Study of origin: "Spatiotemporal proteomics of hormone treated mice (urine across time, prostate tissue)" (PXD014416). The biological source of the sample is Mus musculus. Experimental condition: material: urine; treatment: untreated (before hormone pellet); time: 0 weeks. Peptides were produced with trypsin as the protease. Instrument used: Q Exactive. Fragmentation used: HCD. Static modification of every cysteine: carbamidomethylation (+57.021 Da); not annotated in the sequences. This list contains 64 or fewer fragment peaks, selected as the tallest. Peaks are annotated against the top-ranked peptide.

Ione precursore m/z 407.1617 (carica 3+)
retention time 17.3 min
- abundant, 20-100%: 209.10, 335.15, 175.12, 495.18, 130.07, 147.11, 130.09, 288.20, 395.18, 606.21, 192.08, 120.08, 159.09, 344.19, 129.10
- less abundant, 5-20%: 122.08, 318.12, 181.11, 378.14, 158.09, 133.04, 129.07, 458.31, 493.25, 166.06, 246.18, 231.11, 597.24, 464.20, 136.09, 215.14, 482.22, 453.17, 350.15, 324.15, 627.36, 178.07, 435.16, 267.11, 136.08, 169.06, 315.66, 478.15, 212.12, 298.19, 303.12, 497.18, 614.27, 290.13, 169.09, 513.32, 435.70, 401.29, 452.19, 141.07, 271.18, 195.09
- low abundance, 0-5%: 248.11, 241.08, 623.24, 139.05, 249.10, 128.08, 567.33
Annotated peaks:
- imm. C(cam), 133.04
- y1-NH3, 158.09
- imm. W, 159.09
- y1, 175.12
- a2, 181.11
- b2, 209.10
- y2-NH3, 318.12
- int(HW), 324.15
- y2, 335.15
- b3, 395.18
- b4-H2O, 464.20
- y3-NH3, 478.15
- b4, 482.22
- y3, 495.18
- b5, 597.24
- y4-NH3, 606.21
- y4, 623.24
Candidate: AHWSDQCCR (99%)
Molecular formula: C48H70N18O16S2; Intensity explained: 49%; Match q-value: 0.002; Taxon: Mus musculus; Observed mass: 1218.463 Da; Peptide ends: one end was not made by the enzyme